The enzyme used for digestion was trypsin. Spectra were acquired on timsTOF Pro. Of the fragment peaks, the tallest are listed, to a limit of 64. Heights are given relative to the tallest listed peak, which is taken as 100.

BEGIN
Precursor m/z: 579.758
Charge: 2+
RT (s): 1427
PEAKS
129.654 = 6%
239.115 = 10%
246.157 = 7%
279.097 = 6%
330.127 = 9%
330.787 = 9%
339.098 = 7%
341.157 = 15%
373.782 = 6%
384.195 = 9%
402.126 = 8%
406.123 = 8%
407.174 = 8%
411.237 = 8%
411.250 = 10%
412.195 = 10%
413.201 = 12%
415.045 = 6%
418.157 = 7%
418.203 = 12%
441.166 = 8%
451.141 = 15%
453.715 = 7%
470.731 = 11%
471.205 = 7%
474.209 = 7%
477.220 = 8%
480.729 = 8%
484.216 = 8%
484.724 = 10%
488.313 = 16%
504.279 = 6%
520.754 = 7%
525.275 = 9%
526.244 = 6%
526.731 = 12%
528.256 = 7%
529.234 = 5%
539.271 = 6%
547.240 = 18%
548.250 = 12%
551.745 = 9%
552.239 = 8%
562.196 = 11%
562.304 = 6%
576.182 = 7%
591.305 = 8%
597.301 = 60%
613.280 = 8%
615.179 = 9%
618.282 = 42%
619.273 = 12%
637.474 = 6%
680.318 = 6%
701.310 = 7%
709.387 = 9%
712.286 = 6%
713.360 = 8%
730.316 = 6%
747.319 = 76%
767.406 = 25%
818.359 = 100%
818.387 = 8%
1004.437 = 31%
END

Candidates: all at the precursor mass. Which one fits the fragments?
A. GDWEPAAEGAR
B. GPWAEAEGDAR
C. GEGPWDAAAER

B
The b and y ion matches total 1 for A, 9 for B and 1 for C.

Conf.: secure, 99%
Peak annotations: 818.36: y(8)+ | 747.32: y(7)+ | 618.28: y(6)+ | 1004.44: y(9)+ | 547.24: y(5)+ | 341.16: b(3)+ | 418.20: y(4)+ | 412.20: b(4)+ | 330.13: EAE internal | 484.22: PWAE internal | 246.16: y(2)+ | 529.23: y(5)-H2O+